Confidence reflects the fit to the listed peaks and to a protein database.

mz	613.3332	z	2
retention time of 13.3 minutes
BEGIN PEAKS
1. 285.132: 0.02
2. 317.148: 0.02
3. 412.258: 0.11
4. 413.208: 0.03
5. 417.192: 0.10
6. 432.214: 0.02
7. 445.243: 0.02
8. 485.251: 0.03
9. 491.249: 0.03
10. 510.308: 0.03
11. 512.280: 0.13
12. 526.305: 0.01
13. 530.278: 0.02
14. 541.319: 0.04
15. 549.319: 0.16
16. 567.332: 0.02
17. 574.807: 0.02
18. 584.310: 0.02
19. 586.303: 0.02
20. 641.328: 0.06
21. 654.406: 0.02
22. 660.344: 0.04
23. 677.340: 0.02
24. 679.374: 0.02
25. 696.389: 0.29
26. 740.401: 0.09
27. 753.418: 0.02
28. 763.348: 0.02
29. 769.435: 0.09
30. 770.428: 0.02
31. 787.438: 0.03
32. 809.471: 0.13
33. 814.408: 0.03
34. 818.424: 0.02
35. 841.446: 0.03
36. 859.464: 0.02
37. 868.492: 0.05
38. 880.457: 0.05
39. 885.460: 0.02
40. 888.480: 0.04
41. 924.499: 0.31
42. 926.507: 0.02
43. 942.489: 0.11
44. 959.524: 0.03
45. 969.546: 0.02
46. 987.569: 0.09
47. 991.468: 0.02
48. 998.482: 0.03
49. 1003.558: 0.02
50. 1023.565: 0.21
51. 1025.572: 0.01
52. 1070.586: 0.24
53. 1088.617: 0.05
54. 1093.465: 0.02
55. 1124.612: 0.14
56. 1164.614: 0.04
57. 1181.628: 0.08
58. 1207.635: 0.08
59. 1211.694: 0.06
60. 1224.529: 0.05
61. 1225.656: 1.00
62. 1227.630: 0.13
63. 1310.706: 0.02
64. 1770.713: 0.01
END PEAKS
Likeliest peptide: TTVDIFHKKH
Confidence: 99%
Could also be: nothing close
Calculated mass: 1224.6615 Da
Mass error: -7.9 ppm
Backbone bonds with an ion: 9 of 9
Source protein: MIT domain-containing protein 1 (MITD1, Q8WV92)
Protein positions: 236-245
Organism: Homo sapiens
Residues whose order the peaks leave open: none
Peaks accounted for: 412.258 (y3); 549.319 (y4); 696.389 (y5); 809.471 (y6); 924.499 (y7); 1023.565 (y8); 512.280 (y8^2); 1124.612 (y9); 417.192 (b4); 530.278 (b5); 677.340 (b6); 814.408 (b7); 942.489 (b8); 1070.586 (b9); 679.374 (y5-NH3); 1225.656 (parent); 285.132 (internal FH); 526.305 (internal IFHK); 541.319 (internal FHKK)

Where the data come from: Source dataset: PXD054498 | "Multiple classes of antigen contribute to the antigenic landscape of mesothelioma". The sample was prepared from Homo sapiens. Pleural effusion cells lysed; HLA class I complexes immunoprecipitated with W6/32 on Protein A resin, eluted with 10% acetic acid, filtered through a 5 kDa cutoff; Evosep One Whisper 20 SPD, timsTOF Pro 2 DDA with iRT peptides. The sample: material: pleural effusion cells; clinical group: epithelioid malignant pleural mesothelioma; extract: HLA class I peptides (W6/32 immunoprecipitation). There was no protease digestion in this experiment. MS instrument: Bruker Daltonics timsTOF series.